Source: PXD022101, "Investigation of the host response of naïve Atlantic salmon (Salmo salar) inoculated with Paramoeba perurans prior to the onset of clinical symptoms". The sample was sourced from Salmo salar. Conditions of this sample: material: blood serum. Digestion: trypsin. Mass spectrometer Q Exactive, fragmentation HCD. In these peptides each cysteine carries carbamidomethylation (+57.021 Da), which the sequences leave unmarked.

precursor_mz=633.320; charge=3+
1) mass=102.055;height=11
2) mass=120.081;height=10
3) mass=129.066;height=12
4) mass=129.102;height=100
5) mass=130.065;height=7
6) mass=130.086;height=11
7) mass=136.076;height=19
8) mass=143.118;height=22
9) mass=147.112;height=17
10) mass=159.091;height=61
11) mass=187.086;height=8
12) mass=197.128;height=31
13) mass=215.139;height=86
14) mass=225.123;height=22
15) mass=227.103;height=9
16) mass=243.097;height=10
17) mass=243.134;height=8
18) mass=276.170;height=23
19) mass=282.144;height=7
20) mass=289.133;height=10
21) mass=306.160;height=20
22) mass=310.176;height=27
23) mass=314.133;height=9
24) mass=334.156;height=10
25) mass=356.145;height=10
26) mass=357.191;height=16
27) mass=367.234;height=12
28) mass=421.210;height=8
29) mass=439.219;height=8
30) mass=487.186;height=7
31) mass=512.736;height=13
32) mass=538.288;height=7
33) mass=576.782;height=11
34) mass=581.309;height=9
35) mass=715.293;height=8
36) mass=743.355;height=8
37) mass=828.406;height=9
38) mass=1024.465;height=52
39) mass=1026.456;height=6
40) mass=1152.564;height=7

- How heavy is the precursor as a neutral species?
  Subtract 1.00728 from the m/z and multiply the result by 3: 1896.938 Da.

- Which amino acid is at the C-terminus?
  Lysine [K].

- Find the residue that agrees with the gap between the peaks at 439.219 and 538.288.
  A gap of 99.069 fits valine (V), residue mass 99.068.

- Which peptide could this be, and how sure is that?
  EIGLWFKPEEMVEYK
Certainty: 99%

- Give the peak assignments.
  102.055 a1, 120.081 imm(F), 129.102 y1-H2O, 130.086 y1-NH3, 136.076 imm(Y), 147.112 y1, 159.091 imm(W), 215.139 a2, 225.123 b2-H2O, 227.103 int PE, 243.134 b2, 276.170 int FK, 282.144 b3-H2O, 306.160 int WF-CO, 310.176 y2, 334.156 int WF, 356.145 int PEE, 357.191 int GLW, 421.210 y3-H2O, 439.219 y3, 487.186 int PEEM, 512.736 y8^2, 538.288 y4, 576.782 y9^2, 581.309 b5-H2O, 715.293 int PEEMVE, 743.355 y11^2, 828.406 y13^2, 1024.465 y8, 1152.564 y9